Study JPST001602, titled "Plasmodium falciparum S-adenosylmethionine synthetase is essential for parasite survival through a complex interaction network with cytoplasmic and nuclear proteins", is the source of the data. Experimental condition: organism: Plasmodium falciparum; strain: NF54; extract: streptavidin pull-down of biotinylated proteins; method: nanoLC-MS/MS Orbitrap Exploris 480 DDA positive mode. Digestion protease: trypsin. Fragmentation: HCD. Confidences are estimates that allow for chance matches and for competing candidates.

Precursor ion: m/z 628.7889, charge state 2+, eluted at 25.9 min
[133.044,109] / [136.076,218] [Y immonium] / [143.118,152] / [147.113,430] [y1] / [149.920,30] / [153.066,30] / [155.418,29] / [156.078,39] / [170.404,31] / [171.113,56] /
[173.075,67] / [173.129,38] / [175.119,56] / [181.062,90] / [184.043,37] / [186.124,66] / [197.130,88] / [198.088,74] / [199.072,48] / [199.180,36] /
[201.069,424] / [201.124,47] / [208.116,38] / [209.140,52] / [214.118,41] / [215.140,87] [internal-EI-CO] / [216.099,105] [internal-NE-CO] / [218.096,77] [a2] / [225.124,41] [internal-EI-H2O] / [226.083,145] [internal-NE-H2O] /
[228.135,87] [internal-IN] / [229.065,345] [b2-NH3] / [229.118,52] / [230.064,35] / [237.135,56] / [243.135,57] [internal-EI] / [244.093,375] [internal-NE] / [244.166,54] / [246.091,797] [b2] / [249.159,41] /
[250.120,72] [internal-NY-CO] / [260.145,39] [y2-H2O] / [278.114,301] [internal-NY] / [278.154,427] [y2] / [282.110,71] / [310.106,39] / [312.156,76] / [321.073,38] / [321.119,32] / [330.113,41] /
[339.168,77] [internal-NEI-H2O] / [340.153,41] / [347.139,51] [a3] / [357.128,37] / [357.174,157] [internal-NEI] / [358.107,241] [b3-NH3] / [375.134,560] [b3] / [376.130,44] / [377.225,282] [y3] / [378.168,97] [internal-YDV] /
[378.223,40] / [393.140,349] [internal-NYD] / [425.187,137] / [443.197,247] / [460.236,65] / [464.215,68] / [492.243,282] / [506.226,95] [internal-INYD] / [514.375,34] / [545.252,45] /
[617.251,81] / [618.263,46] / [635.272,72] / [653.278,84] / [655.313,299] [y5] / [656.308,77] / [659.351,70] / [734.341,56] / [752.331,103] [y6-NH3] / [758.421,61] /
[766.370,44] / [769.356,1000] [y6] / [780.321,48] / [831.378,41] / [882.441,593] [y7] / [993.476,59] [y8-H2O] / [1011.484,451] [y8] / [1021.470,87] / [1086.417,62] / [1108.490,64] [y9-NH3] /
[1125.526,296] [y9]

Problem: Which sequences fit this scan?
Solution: MNEINYDVMK [firm]

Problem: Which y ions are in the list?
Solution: y1, y2, y3, y5, y6, y7, y8 and y9.

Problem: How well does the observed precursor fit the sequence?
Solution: +4.4 ppm, based on a calculated m/z of 628.7861.

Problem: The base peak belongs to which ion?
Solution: Peak m/z 769.356 -> y6: the last 6 residues (NYDVMK), charge 1+.

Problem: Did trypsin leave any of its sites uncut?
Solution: No.